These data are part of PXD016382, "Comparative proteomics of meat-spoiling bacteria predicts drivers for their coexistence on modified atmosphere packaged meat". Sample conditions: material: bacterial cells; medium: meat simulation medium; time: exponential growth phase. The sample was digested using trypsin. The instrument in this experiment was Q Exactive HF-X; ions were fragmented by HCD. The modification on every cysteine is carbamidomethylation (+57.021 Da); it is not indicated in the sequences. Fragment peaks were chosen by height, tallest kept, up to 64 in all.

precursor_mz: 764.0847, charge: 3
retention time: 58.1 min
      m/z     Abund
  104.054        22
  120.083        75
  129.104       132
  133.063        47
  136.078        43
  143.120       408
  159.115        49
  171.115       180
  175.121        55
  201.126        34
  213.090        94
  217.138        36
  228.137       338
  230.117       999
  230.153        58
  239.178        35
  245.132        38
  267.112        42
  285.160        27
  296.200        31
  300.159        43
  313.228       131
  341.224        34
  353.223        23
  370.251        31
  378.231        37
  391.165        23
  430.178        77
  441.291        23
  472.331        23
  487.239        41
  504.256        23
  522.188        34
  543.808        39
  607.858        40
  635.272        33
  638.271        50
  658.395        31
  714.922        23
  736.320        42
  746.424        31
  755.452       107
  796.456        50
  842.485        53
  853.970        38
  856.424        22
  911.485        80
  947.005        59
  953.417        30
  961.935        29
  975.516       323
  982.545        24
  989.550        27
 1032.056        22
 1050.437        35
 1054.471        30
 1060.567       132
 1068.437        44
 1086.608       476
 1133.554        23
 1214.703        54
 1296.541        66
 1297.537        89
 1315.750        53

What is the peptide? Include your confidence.
GLGLGADDYLTKPFSPGELIAR (prob. 99%)

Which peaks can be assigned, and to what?
120.083 Imm-F | 136.078 Imm-Y | 143.120 a(2) | 171.115 b(2) | 175.121 y(1) | 217.138 int(PF-CO) | 228.137 b(3) | 230.153 int(TK) | 245.132 int(PF) | 300.159 int(GEL) | 313.228 a(4) | 341.224 b(4) | 378.231 y(7)++ | 472.331 y(4) | 543.808 y(10)++ | 607.858 y(11)++ | 658.395 y(6) | 714.922 y(13)++ | 755.452 y(7) | 796.456 y(14)++ | 842.485 y(8) | 853.970 y(15)++ | 911.485 y(16)++ | 947.005 y(17)++ | 975.516 y(18)++ | 989.550 y(9) | 1032.056 y(19)++ | 1060.567 y(20)++ | 1086.608 y(10) | 1214.703 y(11) | 1315.750 y(12)